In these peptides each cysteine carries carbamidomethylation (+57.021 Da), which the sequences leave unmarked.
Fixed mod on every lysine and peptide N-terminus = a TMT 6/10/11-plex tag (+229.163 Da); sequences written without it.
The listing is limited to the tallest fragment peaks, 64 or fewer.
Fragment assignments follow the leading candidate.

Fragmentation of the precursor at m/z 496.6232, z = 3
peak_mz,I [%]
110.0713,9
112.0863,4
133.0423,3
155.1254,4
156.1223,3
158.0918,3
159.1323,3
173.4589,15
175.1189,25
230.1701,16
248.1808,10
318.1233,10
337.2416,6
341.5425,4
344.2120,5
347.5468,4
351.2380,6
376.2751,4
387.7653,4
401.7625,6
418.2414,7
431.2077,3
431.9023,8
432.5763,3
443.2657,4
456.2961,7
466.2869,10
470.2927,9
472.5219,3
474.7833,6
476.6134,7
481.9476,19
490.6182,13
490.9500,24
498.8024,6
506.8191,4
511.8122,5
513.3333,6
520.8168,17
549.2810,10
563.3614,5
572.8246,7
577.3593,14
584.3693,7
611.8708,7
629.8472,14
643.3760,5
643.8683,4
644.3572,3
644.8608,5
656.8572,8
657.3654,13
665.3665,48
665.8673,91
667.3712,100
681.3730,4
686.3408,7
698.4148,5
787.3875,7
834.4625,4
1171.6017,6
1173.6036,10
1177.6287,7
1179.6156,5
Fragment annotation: 175.1189 [y1 +R], 549.2810 [y4 +TLC], 686.3408 [y5 +H], 787.3875 [y6 +T], 572.8246 [y7++ +K], 344.2120 [b1 +N], 351.2380 [b2++ +K], 401.7625 [b3++ +T], 470.2927 [b4++ +H], 520.8168 [b5++ +T], 577.3593 [b6++ +L], 158.0918 [y1-NH3], 318.1233 [y2-NH3], 431.2077 [y3-NH3], 511.8122 [b5-H2O++], 490.6182 [p-H2O+++], 490.9500 [p-NH3+++], 110.0713 [imm H], 112.0863 [imm R-NH3], 133.0423 [imm C(cam)], 230.1701 [whole tag]
Candidate: NKTHTLCR (firm, 99%)
Monoisotopic mass: 1486.8444 Da
Share of listed intensity explained: 29%
Cleavages seen: 7 of 7
Protein's organism: Homo sapiens

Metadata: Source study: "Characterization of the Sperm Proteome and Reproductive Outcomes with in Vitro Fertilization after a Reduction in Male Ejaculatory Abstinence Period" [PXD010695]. Organism: Homo sapiens. Conditions of this sample: material: sperm from semen; clinical group: normal. Proteins were proteolysed with trypsin. Which instrument and fragmentation? Orbitrap Fusion and HCD.